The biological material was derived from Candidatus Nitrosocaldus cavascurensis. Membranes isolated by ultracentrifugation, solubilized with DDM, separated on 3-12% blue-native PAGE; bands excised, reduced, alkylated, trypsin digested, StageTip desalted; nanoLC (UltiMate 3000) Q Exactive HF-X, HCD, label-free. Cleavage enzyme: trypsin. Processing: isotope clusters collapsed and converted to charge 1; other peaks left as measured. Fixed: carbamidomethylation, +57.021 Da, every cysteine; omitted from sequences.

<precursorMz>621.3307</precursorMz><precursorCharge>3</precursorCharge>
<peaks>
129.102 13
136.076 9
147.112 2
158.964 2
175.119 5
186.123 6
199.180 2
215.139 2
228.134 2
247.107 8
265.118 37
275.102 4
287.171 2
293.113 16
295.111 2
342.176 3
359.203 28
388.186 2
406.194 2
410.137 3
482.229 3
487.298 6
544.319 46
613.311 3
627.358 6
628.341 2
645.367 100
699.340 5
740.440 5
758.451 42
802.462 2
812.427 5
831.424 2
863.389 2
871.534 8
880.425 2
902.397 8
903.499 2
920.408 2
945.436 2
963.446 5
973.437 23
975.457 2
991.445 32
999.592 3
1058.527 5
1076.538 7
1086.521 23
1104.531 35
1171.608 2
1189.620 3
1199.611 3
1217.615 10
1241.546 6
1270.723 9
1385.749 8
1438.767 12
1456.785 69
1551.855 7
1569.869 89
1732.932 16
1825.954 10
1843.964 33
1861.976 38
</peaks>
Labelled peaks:
mz,ion
175.12,y1
359.20,y3
487.30,y4
544.32,y5
645.37,y6
758.45,y7
871.53,y8
999.59,y10
1270.72,y12
1385.75,y13
1456.79,y14
1569.87,y15
1732.93,y16
293.11,b2
406.19,b3
863.39,b7
920.41,b8
991.45,b9
1104.53,b10
1217.62,b11
342.18,y3-NH3
627.36,y6-H2O
628.34,y6-NH3
740.44,y7-H2O
1438.77,y14-H2O
1551.86,y15-H2O
275.10,b2-H2O
388.19,b3-H2O
902.40,b8-H2O
973.44,b9-H2O
1086.52,b10-H2O
1199.61,b11-H2O
265.12,a2
963.45,a9
1076.54,a10
1189.62,a11
1861.98,prec
186.12,int(GK)
215.14,int(LT)
287.17,int(TGK)
136.08,imm(Y)
Rank 1: EYIADRDGALLTGKPSR (prob. 99%)
Modified residues: none; Formula: C80H132N24O27; Backbone bonds with an ion: 14 of 16; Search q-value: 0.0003; Protein match: Protease HtpX homolog (htpX, A0A2K5AS29); Measured neutral mass: 1860.970 Da; Stretches of unproven order: R6-D7, P15-S16